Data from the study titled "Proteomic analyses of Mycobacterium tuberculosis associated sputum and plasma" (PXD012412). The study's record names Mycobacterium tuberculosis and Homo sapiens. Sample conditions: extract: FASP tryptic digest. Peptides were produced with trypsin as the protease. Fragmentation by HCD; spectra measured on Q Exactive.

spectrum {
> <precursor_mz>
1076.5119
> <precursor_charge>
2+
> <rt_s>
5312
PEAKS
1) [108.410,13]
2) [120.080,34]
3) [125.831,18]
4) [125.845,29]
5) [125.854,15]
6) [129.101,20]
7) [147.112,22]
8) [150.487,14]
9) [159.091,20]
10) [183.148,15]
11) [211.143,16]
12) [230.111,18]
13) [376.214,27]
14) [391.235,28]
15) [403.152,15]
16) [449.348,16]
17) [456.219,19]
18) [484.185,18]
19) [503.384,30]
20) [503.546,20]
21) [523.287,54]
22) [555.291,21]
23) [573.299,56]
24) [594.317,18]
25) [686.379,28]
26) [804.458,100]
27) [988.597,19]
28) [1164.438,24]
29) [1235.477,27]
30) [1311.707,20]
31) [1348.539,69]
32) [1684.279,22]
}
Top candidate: GDTFSCMVGHEALPLAFTQK
Certainty: 0.90
Next best: n/a
Mods: none | Molecular formula: C95H146N24O29S2 | Mass error: -1.7 ppm | Bond coverage: 8 of 19 | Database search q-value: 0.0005 | Source protein: Immunoglobulin heavy constant alpha 1 (IGHA1, P01876) | Species: Homo sapiens | Observed mass: 2151.009 Da | Residues whose order the peaks leave open: G1-V8, G9-E11, P14-L15, T18-Q19
Fragment annotation:
120.080  imm(F)
129.101  y1-H2O
147.112  y1
376.214  y3
523.287  y4
594.317  y5
804.458  y7
988.597  y9
1164.438  b11
1235.477  b12
1311.707  y12